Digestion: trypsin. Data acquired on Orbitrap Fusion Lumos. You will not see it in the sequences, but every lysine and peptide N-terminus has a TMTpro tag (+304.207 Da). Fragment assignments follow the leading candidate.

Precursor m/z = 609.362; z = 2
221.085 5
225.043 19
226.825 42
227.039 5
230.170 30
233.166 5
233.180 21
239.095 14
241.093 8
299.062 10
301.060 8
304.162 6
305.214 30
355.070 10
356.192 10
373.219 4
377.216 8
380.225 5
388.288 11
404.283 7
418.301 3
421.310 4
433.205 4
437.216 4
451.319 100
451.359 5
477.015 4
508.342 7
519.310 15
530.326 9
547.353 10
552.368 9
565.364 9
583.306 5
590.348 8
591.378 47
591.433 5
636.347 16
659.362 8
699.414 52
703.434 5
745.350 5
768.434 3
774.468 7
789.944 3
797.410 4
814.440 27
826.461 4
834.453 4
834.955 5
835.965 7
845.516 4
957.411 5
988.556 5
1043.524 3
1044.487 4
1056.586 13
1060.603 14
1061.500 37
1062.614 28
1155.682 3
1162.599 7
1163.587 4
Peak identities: y7 = 699.414, whole tag = 305.214, y8 = 814.440, b2 = 519.310, y3-NH3 = 356.192, b3 = 590.348, b5 = 774.468, b1 = 404.283, b4 = 703.434, y8-NH3 = 797.410, y3 = 373.219
Best match: VN(deam)AIAAPTR, 99%
Calculated monoisotopic mass: 1216.7100 Da
Share of listed intensity explained: 22%
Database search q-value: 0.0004
Precursor neutral mass: 1216.709 Da
Residues whose order the peaks leave open: P7-R9